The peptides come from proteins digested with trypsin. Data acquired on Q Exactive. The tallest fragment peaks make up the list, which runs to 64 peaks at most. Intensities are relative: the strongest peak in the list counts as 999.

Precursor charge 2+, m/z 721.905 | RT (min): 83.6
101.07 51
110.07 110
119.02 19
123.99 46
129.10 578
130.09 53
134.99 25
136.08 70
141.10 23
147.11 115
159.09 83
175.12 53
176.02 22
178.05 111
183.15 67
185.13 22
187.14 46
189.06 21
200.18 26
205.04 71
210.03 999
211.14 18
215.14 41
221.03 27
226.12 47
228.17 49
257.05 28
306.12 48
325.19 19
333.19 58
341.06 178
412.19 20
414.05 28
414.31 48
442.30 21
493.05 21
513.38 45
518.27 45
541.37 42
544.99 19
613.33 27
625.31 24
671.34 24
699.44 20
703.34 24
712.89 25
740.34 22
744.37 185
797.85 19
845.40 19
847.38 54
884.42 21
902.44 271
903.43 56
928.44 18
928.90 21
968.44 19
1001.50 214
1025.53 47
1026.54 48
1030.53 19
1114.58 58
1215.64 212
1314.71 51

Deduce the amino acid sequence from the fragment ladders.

Precursor record: m/z 721.905 | charge 2+ | neutral mass 1441.795 Da.

We read the y series from the C-terminus, starting from water plus a proton (19.018):
y1 147.11: +128.09 = K
y2 333.19: +186.08 = W
y4 518.27: +185.08 = a gap that fits A + N, or G + Q (order open)
y6 744.37: +226.10 = a gap that fits E + P (order open)
y7 845.40: +101.03 = T
y8 902.44: +57.04 = G
y9 1001.50: +99.06 = V
y10 1114.58: +113.08 = L/I
y11 1215.64: +101.06 = T
y12 1314.71: +99.07 = V
From the final y ion to the whole peptide (MH+): 128.09 = K

b ladder as read from the N-terminus, with a proton (1.007) as the base:
b2 228.17: +227.16 = a gap that fits K + V (order open)
b4 442.30: +214.13 = a gap that fits L/I + T (order open)
b5 541.37: +99.07 = V
b7 699.44: +158.07 = a gap that fits A + S, or G + T (order open)

From these steps alone: KVTLVGT<gap 226.10><gap 185.08>WK. Mass does not tell L from I, so L stands for either.

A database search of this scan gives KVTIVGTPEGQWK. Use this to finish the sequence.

Gap 226.10 -> PE (226.095)
Gap 185.08 -> GQ (185.080)
Calculated mass 1441.793 Da; observed 1441.795 Da.

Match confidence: confident
What each peak is:
* 101.07 = imm Q
* 129.10 = y1-H2O
* 130.09 = y1-NH3
* 147.11 = y1
* 159.09 = imm W
* 200.18 = a2
* 211.14 = b2-NH3
* 228.17 = b2
* 333.19 = y2
* 412.19 = int. PEGQ
* 414.31 = a4
* 442.30 = b4
* 513.38 = a5
* 518.27 = y4
* 541.37 = b5
* 699.44 = b7
* 712.89 = precursor-H2O++
* 744.37 = y6
* 845.40 = y7
* 884.42 = y8-H2O
* 902.44 = y8
* 1001.50 = y9
* 1114.58 = y10
* 1215.64 = y11
* 1314.71 = y12